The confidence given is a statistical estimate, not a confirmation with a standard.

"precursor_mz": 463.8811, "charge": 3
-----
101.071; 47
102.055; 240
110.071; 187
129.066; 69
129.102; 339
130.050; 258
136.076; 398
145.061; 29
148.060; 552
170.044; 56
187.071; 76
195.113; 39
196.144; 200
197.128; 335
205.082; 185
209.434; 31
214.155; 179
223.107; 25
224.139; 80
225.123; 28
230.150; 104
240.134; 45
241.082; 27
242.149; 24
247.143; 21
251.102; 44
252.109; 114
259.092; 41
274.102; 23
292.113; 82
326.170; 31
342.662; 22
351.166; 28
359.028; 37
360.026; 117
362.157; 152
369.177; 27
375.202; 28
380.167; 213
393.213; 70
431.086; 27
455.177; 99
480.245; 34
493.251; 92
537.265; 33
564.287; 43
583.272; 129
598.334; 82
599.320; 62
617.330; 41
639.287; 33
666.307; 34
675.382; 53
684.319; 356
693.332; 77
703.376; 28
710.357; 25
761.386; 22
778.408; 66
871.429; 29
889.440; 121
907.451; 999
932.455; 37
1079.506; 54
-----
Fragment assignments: y1+ +E at 148.060, b2+ +HN at 252.109, b3+ +Q at 380.167, b4+ +L at 493.251, b5+ +A at 564.287, b6+ +E at 693.332, b9+ +KEE at 1079.506, y1-H2O+ at 130.050, b3-H2O+ at 362.157, b8-H2O+ at 932.455, imm. Q at 101.071, imm. E at 102.055, imm. H at 110.071, imm. Y at 136.076
Top candidate: HNQLAEKEEYE
Estimated confidence: 0.99
Mods: none
Formula: C59H88N16O23
Theoretical neutral mass: 1388.6208 Da
Matched intensity: 34%
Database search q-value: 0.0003
Protein: Heat shock 70 kDa protein 6 (HSPA6, P17066)
Location: 585-595
Species: Homo sapiens
Precursor neutral mass: 1388.621 Da
Stretches of unproven order: H1-N2, K7-E9

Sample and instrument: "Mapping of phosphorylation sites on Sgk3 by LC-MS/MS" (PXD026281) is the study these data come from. Material from Homo sapiens was analysed. Sample conditions: strain: HEK 293T cells (expression host); material: purified recombinant Sgk3 protein; extract: GluC digest. The peptides result from digestion with Glu-C. Acquisition instrument: Q Exactive. Note that fragments of known charge are reported as if singly charged.